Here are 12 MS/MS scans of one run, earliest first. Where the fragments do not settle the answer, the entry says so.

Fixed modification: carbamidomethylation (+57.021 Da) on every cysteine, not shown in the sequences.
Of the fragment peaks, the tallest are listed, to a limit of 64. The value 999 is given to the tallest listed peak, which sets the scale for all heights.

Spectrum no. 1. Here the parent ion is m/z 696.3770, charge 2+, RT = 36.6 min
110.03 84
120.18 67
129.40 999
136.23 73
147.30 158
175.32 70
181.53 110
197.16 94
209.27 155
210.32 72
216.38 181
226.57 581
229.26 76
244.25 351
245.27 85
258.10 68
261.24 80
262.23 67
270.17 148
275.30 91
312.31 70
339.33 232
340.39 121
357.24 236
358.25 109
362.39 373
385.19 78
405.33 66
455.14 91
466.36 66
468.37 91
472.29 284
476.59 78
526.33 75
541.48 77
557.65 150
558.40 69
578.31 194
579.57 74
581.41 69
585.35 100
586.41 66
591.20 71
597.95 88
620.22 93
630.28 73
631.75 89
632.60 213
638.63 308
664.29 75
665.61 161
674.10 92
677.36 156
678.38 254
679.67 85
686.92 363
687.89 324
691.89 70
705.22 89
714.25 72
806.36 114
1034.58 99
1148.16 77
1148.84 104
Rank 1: DKLDLEVTDSKK at M+1
Conf.: 99%
Mods: none
Chemical formula: C59H103N15O23
Monoisotopic mass: 1389.7351 Da
Bond coverage: 10 of 11
Order taken from the database: T8-D9
Ions assigned:
147.30	y1
244.25	b2
258.10	y2-NH3
275.30	y2
339.33	b3-H2O or y6²⁺
357.24	b3
362.39	y3
455.14	b4-NH3
472.29	b4
578.31	y5
585.35	b5
638.63	y11²⁺
677.36	y6
686.92	precursor-H2O²⁺
714.25	b6
806.36	y7
1034.58	y9

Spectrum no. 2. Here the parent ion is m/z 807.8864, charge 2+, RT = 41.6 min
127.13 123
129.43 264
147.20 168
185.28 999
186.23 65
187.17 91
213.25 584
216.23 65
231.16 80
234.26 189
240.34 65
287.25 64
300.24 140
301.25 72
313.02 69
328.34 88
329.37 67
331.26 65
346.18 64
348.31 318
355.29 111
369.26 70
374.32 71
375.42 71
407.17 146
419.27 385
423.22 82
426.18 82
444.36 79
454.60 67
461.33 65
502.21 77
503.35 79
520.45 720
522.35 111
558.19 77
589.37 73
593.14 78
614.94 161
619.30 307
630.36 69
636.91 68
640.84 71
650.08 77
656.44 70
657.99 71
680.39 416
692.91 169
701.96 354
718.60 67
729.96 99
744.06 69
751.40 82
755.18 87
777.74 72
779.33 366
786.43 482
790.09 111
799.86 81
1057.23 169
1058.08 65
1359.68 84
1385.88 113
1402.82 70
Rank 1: IVSSK[Carbamyl]DYCVTANSK
Conf.: 90%
Mods: carbamylation on K5
Chemical formula: C67H111N19O25S
Monoisotopic mass: 1613.7719 Da
Bond coverage: 12 of 13
Order taken from the database: D6-Y7
Ions assigned:
147.20	y1
185.28	a2
213.25	b2
216.23	y2-H2O
234.26	y2
300.24	b3
331.26	y3-NH3
348.31	y3
369.26	b4-H2O
419.27	y4
502.21	y5-H2O
503.35	y5-NH3
520.45	y5
558.19	b5
614.94	y10²⁺
619.30	y6
656.44	b6-NH3
692.91	y12-H2O²⁺
701.96	y12²⁺
751.40	y13²⁺
779.33	y7
799.86	precursor-NH3²⁺
1057.23	y9
1058.08	y9 iso1
1402.82	y12

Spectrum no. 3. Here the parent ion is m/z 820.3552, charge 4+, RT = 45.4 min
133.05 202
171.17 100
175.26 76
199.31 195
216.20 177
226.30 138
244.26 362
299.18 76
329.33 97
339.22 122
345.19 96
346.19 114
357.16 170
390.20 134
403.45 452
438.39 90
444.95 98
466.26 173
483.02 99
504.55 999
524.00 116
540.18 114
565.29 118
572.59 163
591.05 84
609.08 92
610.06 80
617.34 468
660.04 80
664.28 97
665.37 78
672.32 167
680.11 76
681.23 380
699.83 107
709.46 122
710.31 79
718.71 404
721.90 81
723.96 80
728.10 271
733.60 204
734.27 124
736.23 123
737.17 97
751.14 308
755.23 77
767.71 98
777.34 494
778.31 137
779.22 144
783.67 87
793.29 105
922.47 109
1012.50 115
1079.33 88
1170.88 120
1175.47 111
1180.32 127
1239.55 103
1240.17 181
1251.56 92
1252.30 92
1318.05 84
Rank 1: AADAHVDAHYYEQNEQPTGTCAACITGGNR at M+1
Conf.: 40%
Runners-up: AADAHVDAHYYEQNEQ[Deamidated]PTGTCAACITGGNR (confidence 25%); AADAHVDAHYYEQN[Deamidated]EQPTGTCAACITGGNR (confidence 15%)
Ions assigned for the leading candidate:
175.26	y1
346.19	y3
403.45	y4
444.95	b9²⁺
466.26	b5
504.55	y5
565.29	b6
572.59	b15³⁺
591.05	y11²⁺
617.34	y6
672.32	b12²⁺
680.11	b7
681.23	b18³⁺
718.71	y14²⁺
736.23	b13²⁺
751.14	b8
777.34	y7
778.31	y7 iso1
793.29	b14²⁺
1079.33	y10
1180.32	y11 or b21²⁺

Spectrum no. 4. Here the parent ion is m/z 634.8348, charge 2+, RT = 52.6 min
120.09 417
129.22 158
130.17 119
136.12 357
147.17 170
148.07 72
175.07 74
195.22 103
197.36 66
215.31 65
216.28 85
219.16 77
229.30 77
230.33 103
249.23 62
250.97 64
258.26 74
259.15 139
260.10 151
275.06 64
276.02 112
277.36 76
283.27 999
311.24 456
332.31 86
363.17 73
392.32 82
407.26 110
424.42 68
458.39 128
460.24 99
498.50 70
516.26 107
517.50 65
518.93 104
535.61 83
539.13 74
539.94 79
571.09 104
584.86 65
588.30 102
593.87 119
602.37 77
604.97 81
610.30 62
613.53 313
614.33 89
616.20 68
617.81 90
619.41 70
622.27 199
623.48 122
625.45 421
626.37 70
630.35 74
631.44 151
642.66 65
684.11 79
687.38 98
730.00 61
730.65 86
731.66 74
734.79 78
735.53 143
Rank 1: FYLDVK[Carbamyl]QNAK
Conf.: 90%
Mods: carbamylation on K6
Chemical formula: C58H89N15O17
Monoisotopic mass: 1267.6561 Da
Bond coverage: 7 of 9
Order taken from the database: F1-Y2, N8-A9
Ions assigned:
129.22	y1-H2O
136.12	imm(Y)
147.17	y1
283.27	a2
311.24	b2
332.31	y3
424.42	b3
460.24	y4
625.45	precursor-H2O²⁺
631.44	y5
730.65	y6

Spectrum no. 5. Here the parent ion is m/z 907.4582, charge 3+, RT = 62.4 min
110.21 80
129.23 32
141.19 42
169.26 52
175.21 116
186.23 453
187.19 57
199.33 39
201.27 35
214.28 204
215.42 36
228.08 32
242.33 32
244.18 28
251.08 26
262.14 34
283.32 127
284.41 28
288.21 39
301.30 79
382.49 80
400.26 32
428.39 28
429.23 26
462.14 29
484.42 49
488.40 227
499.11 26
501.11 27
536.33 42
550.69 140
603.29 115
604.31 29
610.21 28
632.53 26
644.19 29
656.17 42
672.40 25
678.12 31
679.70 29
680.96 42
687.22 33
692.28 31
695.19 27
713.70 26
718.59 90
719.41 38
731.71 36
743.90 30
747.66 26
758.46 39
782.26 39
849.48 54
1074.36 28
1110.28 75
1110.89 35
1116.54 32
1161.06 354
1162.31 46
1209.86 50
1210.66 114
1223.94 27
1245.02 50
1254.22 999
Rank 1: NVSVTAYRPLGGSGGGFHLMDDTVIR at M+1
Conf.: 30%
Ions assigned:
110.21	imm(H)
175.21	y1
186.23	a2
214.28	b2
283.32	b3-H2O
288.21	y2
301.30	b3
382.49	b4-H2O
400.26	b4
484.42	b5-NH3
488.40	y4
550.69	y9²⁺
603.29	y5
604.31	y5 iso1
718.59	y6
719.41	y6 iso1
849.48	y7
1110.28	y21²⁺
1161.06	y22²⁺

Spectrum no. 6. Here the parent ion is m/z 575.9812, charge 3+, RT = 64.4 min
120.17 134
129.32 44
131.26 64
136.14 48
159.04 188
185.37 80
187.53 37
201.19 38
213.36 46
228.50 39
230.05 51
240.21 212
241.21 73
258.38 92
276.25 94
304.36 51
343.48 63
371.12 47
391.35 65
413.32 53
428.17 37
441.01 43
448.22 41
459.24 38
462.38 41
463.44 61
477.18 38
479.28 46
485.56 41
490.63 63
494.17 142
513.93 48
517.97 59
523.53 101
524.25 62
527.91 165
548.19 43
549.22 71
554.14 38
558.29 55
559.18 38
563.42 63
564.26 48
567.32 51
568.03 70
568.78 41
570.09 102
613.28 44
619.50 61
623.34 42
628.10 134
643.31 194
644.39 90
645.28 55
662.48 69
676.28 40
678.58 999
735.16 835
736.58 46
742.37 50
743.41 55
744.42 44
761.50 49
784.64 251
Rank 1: ASVITQ[Deamidated]VFHVPLEER
Conf.: 90%
Mods: deamidation on Q6
Chemical formula: C78H124N20O24
Monoisotopic mass: 1724.9097 Da
Bond coverage: 6 of 14
Order taken from the database: A1-S2, Q6-H9, P11-R15
Ions assigned:
120.17	imm(F)
159.04	b2
240.21	b3-H2O
371.12	b4
523.53	y13³⁺
570.09	precursor-H2O³⁺
628.10	y10²⁺
643.31	y5
644.39	y5 iso1
678.58	y11²⁺
735.16	y12²⁺
742.37	y6
784.64	y13²⁺

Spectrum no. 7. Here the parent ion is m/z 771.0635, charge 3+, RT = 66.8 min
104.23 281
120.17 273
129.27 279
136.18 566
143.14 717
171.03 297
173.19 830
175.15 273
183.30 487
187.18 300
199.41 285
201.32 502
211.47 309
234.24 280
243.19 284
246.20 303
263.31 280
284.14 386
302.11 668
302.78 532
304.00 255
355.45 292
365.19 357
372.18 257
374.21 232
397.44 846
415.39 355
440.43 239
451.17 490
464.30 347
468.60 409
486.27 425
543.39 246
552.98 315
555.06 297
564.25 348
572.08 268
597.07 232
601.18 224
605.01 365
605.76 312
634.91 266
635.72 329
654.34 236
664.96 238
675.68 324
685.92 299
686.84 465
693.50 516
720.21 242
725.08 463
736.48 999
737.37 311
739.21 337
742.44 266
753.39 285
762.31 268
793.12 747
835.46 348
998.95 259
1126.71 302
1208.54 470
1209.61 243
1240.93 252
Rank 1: SITIANQTNCPLYVTK[Carbamyl]VMSK
Conf.: 90%
Mods: carbamylation on K16
Chemical formula: C99H167N27O32S2
Monoisotopic mass: 2310.1712 Da
Bond coverage: 11 of 19
Order taken from the database: S1-I2, N6-C10, L12-Y13, T15-K16, S19-K20
Ions assigned:
104.23	imm(M)
136.18	imm(Y)
173.19	a2
201.32	b2
234.24	y2
284.14	b3-H2O
302.11	b3
365.19	y3
415.39	b4
464.30	y4
486.27	b5
543.39	b10-H2O²⁺
601.18	b11²⁺
605.01	y10²⁺
736.48	y6
737.37	y6 iso1
739.21	b13²⁺
835.46	y7
1208.54	y10
1209.61	y10 iso1

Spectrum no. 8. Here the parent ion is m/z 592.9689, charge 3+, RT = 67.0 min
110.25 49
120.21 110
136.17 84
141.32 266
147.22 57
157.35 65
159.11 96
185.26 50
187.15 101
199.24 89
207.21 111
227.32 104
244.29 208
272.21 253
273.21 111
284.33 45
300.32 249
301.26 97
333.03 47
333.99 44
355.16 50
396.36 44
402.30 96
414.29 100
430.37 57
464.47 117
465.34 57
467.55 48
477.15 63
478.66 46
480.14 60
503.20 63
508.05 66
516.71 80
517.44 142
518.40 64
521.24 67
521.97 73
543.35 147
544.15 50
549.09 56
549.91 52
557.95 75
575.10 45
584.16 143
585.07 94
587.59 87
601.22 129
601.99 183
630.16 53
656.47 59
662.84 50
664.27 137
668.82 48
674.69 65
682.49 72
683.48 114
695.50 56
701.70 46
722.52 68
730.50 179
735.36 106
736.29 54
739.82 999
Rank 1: LWLYHELSAFN[Deamidated]GTPK
Conf.: 98%
Mods: deamidation on N11
Chemical formula: C85H121N19O23
Monoisotopic mass: 1775.8883 Da
Bond coverage: 7 of 14
Order taken from the database: L1-W2, L3-S8, G12-T13
Ions assigned:
110.25	imm(H)
120.21	imm(F)
136.17	imm(Y)
147.22	y1
159.11	imm(W)
244.29	y2
272.21	a2
300.32	b2
402.30	y4
517.44	y5
518.40	y5 iso1
521.97	b8²⁺
664.27	y6
695.50	b5-H2O
735.36	y7
736.29	y7 iso1
739.82	y13²⁺

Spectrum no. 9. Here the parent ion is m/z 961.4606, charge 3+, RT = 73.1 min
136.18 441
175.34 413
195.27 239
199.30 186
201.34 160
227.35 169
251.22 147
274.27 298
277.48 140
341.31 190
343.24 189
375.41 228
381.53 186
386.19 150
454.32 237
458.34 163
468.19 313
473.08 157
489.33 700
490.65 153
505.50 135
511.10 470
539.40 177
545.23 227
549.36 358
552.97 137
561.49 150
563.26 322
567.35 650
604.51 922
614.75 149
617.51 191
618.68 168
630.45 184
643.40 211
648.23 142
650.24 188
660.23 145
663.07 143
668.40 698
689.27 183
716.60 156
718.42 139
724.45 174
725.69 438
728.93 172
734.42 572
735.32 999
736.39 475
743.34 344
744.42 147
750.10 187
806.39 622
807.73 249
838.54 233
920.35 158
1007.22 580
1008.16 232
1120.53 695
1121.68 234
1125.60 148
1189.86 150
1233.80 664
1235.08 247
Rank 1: GHADSVTGLSLSSEGSYLLSNAMDNTVR at M+1
Conf.: 90%
Mods: none
Chemical formula: C119H193N35O46S
Monoisotopic mass: 2880.3560 Da
Bond coverage: 17 of 27
Order taken from the database: G1-H2, A3-S5, G8-L9, S10-S12, S13-S16, L19-S20
Ions assigned:
136.18	imm(Y)
175.34	y1
195.27	b2
274.27	y2
375.41	y3
468.19	b5
489.33	y4
549.36	b6-H2O
563.26	b12²⁺
567.35	b6
604.51	y5
617.51	y11²⁺
668.40	b7
718.42	y6-NH3
734.42	b16-H2O²⁺
735.32	y6
736.39	y6 iso1
743.34	b16²⁺
806.39	y7
838.54	b9
920.35	y8
1120.53	y10
1121.68	y10 iso1
1125.60	b12
1233.80	y11

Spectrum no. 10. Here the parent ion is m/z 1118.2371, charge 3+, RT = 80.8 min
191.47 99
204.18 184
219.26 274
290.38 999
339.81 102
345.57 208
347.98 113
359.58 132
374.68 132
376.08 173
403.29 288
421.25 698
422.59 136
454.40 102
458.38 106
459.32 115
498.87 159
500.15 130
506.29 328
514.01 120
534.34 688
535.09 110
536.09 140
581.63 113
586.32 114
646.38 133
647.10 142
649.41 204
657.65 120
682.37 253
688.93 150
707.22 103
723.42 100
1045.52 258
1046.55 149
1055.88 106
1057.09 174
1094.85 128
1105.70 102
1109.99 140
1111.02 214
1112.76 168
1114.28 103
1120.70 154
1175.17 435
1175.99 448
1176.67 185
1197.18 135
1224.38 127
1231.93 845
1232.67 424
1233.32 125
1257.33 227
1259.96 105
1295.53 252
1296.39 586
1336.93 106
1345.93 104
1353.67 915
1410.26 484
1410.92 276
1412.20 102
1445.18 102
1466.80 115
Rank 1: AFAMIIDKLEEDISSSMTN[Deamidated]STAASRPPVTLR
Conf.: 80%
Ions assigned:
219.26	b2
290.38	b3
403.29	b4-H2O
421.25	b4
498.87	y9²⁺
506.29	a5
534.34	b5
682.37	y6
688.93	b12²⁺
1094.85	y30³⁺
1111.02	y21²⁺
1175.99	y22²⁺
1231.93	y23²⁺
1296.39	y24²⁺
1353.67	y25²⁺
1410.26	y26²⁺
1466.80	y27²⁺

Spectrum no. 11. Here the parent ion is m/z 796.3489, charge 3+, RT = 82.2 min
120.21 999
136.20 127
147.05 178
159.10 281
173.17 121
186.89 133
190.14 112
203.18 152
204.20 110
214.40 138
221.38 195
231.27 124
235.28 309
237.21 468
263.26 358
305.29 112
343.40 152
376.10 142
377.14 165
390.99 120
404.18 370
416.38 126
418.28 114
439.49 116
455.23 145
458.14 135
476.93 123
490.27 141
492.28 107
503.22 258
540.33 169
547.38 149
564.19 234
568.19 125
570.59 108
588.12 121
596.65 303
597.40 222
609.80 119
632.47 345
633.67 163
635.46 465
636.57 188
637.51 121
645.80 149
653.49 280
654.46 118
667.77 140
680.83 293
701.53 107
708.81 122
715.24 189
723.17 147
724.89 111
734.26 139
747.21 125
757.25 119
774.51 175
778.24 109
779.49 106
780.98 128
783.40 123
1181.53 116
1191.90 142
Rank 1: VYINYYDM[Oxidation]NAANVGWN[Deamidated]GSTFA
Conf.: 80%
Ions assigned:
120.21	imm(F)
136.20	imm(Y)
159.10	imm(W)
235.28	a2
237.21	y2
263.26	b2
490.27	b4
632.47	b10²⁺
635.46	b5-H2O
636.57	b5-H2O iso1
653.49	b5
654.46	b5 iso1
667.77	b11²⁺
724.89	b12²⁺
774.51	b13²⁺
783.40	y7

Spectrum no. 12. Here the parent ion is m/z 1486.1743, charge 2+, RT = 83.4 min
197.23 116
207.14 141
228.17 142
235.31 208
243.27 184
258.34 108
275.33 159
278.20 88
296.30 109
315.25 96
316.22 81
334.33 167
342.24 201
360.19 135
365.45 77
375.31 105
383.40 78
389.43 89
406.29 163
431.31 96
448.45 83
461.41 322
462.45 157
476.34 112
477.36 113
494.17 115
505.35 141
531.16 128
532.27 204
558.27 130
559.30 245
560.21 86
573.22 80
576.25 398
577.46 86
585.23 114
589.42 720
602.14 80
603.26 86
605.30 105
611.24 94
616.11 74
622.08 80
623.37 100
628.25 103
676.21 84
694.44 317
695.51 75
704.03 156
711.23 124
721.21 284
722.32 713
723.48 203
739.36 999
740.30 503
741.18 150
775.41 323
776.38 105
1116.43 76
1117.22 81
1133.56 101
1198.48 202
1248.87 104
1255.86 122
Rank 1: SFVQNYPVVSIEDPFDQDDWGAWQK at M+1
Conf.: 20%
Runners-up: SFVQNYPVVSIEDPFDQ[Deamidated]DDWGAWQK (confidence 5%); SFVQN[Deamidated]YPVVSIEDPFDQDDWGAWQK (confidence 5%)
Ions assigned for the leading candidate:
207.14	a2
235.31	b2
258.34	y2-NH3
275.33	y2
334.33	b3
461.41	y3
532.27	y4
558.27	b5-H2O
559.30	b5-NH3
560.21	b5-NH3 iso1
576.25	b5
589.42	y5
722.32	b6-NH3
723.48	b6-NH3 iso1
739.36	b6
740.30	b6 iso1
775.41	y6
776.38	y6 iso1
1133.56	y9
1198.48	y20²⁺
1248.87	y10

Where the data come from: Sample source (organism): Mus musculus. Recorded for this sample: material: retina; genotype: RhoP23H/WT heterozygous; health: retinitis pigmentosa model (autosomal dominant). Protein cleavage by trypsin. Instrument: Orbitrap Fusion Lumos, HCD. Fragment tolerance: 0.5 m/z.